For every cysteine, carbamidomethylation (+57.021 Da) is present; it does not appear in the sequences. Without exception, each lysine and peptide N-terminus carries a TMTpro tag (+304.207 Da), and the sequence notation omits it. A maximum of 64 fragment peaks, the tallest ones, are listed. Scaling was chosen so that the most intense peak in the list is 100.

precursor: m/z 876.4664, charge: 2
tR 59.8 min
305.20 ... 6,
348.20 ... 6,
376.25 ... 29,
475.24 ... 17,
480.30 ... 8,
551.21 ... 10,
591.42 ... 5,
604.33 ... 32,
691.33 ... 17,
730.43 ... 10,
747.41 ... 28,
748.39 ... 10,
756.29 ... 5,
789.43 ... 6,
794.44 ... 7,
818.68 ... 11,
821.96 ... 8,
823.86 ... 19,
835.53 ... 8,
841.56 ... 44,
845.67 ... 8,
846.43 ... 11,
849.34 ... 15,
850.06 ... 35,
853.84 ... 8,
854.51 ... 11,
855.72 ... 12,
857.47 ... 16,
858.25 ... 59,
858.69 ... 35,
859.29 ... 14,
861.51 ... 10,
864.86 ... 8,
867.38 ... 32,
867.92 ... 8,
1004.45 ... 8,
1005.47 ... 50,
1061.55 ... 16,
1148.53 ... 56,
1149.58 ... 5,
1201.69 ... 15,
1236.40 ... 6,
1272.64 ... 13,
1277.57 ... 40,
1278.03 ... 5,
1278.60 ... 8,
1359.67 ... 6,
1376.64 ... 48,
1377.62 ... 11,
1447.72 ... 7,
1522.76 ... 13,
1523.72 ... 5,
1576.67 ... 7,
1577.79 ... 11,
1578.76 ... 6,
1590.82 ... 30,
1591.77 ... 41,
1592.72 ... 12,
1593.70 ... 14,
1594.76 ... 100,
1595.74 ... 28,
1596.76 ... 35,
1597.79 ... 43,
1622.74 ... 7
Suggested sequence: AVESGEQPVASAFR, secure
PTMs: only the fixed ones
Formula: C70[13C]7H123N19[15N]2O25
Theoretical neutral mass: 1750.9175 Da
Precursor error: +0.5 ppm
Intensity explained: 43%
Taxon: Streptomyces formicae
Precursor neutral mass: 1750.918 Da
Fragment assignments: 305.20 (y2-NH3) | 348.20 (a1) | 376.25 (b1) | 475.24 (b2) | 480.30 (y4) | 551.21 (y5) | 604.33 (b3) | 691.33 (b4) | 730.43 (b5-H2O or y7-NH3) | 747.41 (y7) | 748.39 (b5) | 849.34 (a6) | 857.47 (y8-H2O) | 867.38 (prec-H2O^2+) | 1004.45 (y9) | 1005.47 (b7) | 1061.55 (y10) | 1148.53 (y11) | 1149.58 (y11 iso1) | 1201.69 (b9) | 1272.64 (b10) | 1277.57 (y12) | 1359.67 (b11) | 1376.64 (y13) | 1377.62 (y13 iso1) | 1577.79 (b13) | 1578.76 (b13 iso1)

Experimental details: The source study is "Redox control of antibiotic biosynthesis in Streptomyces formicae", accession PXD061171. The analysed material came from Streptomyces formicae. Recorded for this sample: material: whole-cell biomass; medium: SFM agar; time: 5 days growth. Cleavage enzyme: trypsin. The mass spectrometer used was Orbitrap Eclipse, with CID as the fragmentation method. Fragments were measured at unit resolution, so match them within 0.5 m/z.